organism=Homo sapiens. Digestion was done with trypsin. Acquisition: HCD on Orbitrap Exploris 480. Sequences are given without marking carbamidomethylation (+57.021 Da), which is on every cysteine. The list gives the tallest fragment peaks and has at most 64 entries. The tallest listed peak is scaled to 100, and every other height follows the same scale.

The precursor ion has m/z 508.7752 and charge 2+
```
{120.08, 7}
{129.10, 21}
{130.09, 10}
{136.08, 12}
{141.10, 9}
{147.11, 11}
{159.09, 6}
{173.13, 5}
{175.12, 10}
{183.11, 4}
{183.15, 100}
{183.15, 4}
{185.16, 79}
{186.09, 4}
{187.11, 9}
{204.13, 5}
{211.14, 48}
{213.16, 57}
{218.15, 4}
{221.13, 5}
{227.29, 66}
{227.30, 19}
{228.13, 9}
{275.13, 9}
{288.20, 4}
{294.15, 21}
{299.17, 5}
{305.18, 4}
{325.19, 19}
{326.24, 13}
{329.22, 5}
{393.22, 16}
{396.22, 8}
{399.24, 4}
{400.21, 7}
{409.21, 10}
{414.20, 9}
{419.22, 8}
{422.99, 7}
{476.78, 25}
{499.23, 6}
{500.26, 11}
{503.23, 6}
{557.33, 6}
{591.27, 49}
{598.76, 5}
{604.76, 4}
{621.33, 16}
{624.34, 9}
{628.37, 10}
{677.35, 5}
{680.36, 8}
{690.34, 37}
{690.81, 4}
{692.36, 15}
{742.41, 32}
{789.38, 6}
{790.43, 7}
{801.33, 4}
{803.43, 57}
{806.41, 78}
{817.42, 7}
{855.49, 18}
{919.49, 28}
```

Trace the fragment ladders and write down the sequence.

Taking the precursor at m/z 508.7752 with its charge of 2+, we get a neutral mass of 1015.536 Da.

y series (read from the C-terminus; start 19.018, water plus a proton):
y1 147.11: +128.09 = K
y2 294.15: +147.04 = M(+15.99)
y3 393.22: +99.07 = V
y5 621.33: +228.11 = possibly D + L/I, or E + V, or M + P (order not shown)
y6 692.36: +71.03 = A
y7 806.41: +114.05 = N
y8 919.49: +113.08 = L/I
What is left from the last y ion to MH+: 97.05 = P

b series, N-terminal residue first, counted from a proton (1.007):
b2 211.14: +210.13 = possibly L/I + P (order not shown)
b3 325.19: +114.05 = N
b4 396.22: +71.03 = A
b6 624.34: +228.12 = possibly D + L/I, or E + V (order not shown)
How far from the last b ion to MH+ minus water? 374.19 = a gap that this step does not resolve

Partial sequence: PLNA<gap 228.12>VM(ox)K. L stands for leucine or isoleucine, which have the same mass.

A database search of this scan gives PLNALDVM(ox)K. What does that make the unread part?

228.12 Da is LD, whose residues add up to 228.111.
The peptide's calculated mass is 1015.537 Da.

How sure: 99%
Ions assigned: 129.10 [y1-H2O], 130.09 [y1-NH3], 147.11 [y1], 183.15 [a2], 211.14 [b2], 294.15 [y2], 299.17 [internal-LNA], 325.19 [b3], 329.22 [y3-CH4SO], 393.22 [y3], 396.22 [b4], 414.20 [internal-NALD], 476.78 [prec-CH4SO(2+)], 500.26 [prec-NH3(2+)], 557.33 [y5-CH4SO], 621.33 [y5], 624.34 [b6], 628.37 [y6-CH4SO], 692.36 [y6], 742.41 [y7-CH4SO], 789.38 [y7-NH3], 806.41 [y7], 855.49 [y8-CH4SO], 919.49 [y8]